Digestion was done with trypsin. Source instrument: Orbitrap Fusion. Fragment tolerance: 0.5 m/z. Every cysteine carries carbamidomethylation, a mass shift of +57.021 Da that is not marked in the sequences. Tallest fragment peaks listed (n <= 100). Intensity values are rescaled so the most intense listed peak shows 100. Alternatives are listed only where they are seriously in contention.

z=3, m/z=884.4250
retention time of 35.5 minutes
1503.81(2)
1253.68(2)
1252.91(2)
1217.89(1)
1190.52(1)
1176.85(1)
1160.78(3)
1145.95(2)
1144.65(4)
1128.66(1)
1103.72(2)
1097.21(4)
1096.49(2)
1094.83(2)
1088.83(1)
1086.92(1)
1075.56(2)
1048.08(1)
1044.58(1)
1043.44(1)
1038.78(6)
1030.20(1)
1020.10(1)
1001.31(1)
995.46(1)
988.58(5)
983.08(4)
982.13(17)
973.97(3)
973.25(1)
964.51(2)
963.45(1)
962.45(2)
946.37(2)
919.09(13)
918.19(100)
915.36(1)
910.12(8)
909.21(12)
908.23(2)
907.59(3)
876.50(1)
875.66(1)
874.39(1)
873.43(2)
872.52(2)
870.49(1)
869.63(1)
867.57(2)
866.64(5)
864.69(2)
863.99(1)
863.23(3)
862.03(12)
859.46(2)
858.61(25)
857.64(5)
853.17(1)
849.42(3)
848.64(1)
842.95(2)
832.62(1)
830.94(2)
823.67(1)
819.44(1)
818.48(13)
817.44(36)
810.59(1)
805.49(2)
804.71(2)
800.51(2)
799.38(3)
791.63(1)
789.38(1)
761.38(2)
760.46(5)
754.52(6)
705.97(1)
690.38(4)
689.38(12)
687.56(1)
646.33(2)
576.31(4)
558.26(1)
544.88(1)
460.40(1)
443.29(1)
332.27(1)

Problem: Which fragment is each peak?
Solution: y16^2 at 918.19, b7 at 817.44, y17^2 at 982.13, b7 isotope at 818.48, y16-18^2 at 909.21, b6 at 689.38, y13^2 at 754.52, y18^2 at 1038.78, y6 at 760.46, y8 at 988.58, b10 at 1144.65, b6 isotope at 690.38, b5 at 576.31, b7-18 at 799.38, b20^2 at 1160.78, y7 at 873.43, b19^2 at 1096.49, b7-18 isotope at 800.51, y6 isotope at 761.38, y7 isotope at 874.39

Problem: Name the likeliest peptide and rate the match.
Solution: ADLFEIQPETPYTSADLNWQNAK
Match probability: 99%
Lower-ranked matches: -

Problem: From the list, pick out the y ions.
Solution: y6, y7, y8, y13, y16, y17 and y18.